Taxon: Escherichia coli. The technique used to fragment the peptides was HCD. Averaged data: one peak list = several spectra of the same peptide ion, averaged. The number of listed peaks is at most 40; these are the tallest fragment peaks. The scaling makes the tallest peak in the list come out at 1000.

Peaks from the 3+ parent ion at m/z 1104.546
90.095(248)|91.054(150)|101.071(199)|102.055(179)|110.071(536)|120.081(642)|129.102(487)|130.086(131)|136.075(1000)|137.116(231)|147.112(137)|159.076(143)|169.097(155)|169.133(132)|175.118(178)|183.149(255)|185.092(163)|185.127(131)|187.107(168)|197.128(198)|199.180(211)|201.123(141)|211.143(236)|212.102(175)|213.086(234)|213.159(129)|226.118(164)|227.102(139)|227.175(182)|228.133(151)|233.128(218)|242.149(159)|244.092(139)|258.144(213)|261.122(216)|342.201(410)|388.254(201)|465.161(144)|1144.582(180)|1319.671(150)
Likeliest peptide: LLDVPFTM[+15.9949]ADATTLTEAGY[+42.0106]VGEDVENIIQK
Match probability: 60%
Lower-ranked matches: -
Annotation: 101.07 imm. Q; 102.06 imm. E; 120.08 imm. F; 129.10 y1-H2O; 130.09 y1-NH3; 136.08 imm. Y; 147.11 y1; 199.18 a2; 227.18 b2; 258.14 y2-NH3; 342.20 b3; 388.25 y3; 1144.58 y10